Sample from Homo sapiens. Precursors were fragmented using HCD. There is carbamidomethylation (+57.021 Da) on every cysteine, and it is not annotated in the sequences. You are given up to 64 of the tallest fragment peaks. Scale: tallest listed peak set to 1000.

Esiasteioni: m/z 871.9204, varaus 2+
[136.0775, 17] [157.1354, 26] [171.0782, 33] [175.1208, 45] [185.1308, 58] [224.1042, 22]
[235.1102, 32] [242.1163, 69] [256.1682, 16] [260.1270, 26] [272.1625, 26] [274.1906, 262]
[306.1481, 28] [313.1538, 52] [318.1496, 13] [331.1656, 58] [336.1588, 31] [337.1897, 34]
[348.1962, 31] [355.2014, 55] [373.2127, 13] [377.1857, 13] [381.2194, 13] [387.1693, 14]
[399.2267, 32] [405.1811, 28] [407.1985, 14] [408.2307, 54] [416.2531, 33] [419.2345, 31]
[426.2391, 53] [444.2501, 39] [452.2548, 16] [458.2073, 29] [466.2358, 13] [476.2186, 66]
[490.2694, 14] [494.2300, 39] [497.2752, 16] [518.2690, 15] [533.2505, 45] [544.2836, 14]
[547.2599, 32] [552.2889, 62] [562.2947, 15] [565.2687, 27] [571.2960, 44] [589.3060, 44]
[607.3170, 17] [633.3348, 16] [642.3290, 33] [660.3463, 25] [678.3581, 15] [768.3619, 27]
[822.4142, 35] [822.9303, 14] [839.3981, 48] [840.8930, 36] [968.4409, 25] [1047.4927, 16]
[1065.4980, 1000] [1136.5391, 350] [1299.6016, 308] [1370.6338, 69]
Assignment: LASTAYAPEATDYDVR - confident, 99%
Chemical formula: C76H115N19O28
Precursor error: +5.9 ppm
Matched intensity: 78%
From protein: Lysyl oxidase homolog 1 (LOXL1, Q08397)
Residues: 402-417
Marked peaks:
m/z 136.0775: imm(Y)
m/z 157.1354: a2
m/z 175.1208: y1
m/z 185.1308: b2
m/z 235.1102: AY internal
m/z 242.1163: AST-18 internal
m/z 260.1270: AST internal
m/z 272.1625: b3
m/z 274.1906: y2
m/z 306.1481: AYA internal
m/z 318.1496: TAY-18 internal
m/z 331.1656: ASTA internal
m/z 336.1588: TAY internal
m/z 355.2014: b4-18
m/z 373.2127: b4
m/z 407.1985: TAYA internal
m/z 416.2531: a5
m/z 426.2391: b5-18
m/z 444.2501: b5
m/z 533.2505: y9^2
m/z 552.2889: y4
m/z 589.3060: b6-18
m/z 607.3170: b6
m/z 660.3463: b7-18
m/z 678.3581: b7
m/z 768.3619: y6
m/z 839.3981: y7
m/z 968.4409: y8
m/z 1047.4927: y9-18
m/z 1065.4980: y9
m/z 1136.5391: y10
m/z 1299.6016: y11
m/z 1370.6338: y12